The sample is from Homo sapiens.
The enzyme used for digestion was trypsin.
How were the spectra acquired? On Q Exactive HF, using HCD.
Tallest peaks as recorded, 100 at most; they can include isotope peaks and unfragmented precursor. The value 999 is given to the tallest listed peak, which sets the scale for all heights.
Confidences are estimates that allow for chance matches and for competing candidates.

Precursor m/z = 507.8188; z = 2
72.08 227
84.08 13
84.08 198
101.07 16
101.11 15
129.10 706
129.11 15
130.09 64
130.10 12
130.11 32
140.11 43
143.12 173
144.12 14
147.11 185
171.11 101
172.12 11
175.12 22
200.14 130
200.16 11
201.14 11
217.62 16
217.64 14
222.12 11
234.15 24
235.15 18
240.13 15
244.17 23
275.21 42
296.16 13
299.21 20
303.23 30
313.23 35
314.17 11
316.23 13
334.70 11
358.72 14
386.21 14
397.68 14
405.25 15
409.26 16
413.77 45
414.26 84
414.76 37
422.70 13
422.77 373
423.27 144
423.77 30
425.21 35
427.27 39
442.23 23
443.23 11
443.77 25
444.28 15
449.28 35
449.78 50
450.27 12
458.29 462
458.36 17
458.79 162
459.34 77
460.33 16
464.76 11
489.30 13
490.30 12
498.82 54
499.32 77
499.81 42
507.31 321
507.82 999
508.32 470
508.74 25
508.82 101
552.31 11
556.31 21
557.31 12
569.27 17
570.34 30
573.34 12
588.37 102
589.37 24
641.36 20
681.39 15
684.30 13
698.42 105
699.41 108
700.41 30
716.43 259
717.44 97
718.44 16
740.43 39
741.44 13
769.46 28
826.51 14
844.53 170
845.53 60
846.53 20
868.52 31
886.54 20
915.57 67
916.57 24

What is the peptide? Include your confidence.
{"KGLQELKAK": "98%"}

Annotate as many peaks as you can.
84.08 = immonium K-NH3, 101.07 = immonium Q, 101.11 = a1, 129.10 = y1-H2O, 130.09 = y1-NH3, 147.11 = y1, 200.14 = y2-H2O, 201.14 = y2-H2O iso1, 299.21 = b3, 313.23 = internal-LKA, 358.72 = y6++, 409.26 = b4-H2O, 427.27 = b4, 443.77 = y8++, 459.34 = y4, 498.82 = p-H2O++, 499.32 = p-NH3++, 507.82 = p++, 508.32 = p++ iso1, 508.82 = p++ iso2, 556.31 = b5, 557.31 = b5 iso1, 588.37 = y5, 589.37 = y5 iso1, 698.42 = y6-H2O, 699.41 = y6-NH3, 700.41 = y6-NH3 iso1, 716.43 = y6, 717.44 = y6 iso1, 718.44 = y6 iso2, 868.52 = b8, 886.54 = y8